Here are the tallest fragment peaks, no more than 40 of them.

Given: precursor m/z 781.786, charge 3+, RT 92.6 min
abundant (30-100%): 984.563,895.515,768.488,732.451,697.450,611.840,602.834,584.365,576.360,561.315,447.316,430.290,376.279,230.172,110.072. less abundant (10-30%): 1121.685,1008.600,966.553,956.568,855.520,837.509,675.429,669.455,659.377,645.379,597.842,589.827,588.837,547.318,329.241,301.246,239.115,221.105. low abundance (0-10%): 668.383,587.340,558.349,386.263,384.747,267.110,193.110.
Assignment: (+229.16)-VTPGIASEHTLLYGVEAK(+229.16) (confidence 0.99)
Mods: a TMT 6/10/11-plex tag on the N-terminus and a TMT 6/10/11-plex tag on K18; Monoisotopic mass: 2342.3251 Da; Intensity explained: 89%; Bond coverage: 16 of 17; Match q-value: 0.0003; Source protein: FAD-dependent protein C-terminal domain-containing protein (Dhaf_1155, B8G0Z9)
What each peak is:
- y1+, 376.279
- y2+, 447.316
- y3+, 576.360
- y4+, 675.429
- y5+, 732.451
- y6+, 895.515
- y7+, 1008.600
- y8+, 1121.685
- b1+, 329.241
- b2+, 430.290
- b4+, 584.365
- b5+, 697.450
- b6+, 768.488
- b7+, 855.520
- b8+, 984.563
- b9++, 561.315
- b10++, 611.840
- b11++, 668.383
- y3-H2O+, 558.349
- b7-H2O+, 837.509
- b8-H2O+, 966.553
- b10-H2O++, 602.834
- b11-H2O++, 659.377
- a1+, 301.246
- a5+, 669.455
- a8+, 956.568
- int(HT-H2O), 221.105
- int(HT), 239.115
- int(EH), 267.110
- H immonium, 110.072
- intact tag, 230.172

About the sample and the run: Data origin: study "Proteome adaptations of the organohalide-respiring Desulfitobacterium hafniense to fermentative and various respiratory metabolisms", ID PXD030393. Biological source: Desulfitobacterium hafniense DCB-2. The sample: strain: DCB-2; material: cells; extract: OFF-Gel peptide fraction; fraction: 05. The proteins were cleaved with trypsin. Spectra were acquired by HCD fragmentation; the instrument was Orbitrap Fusion Lumos.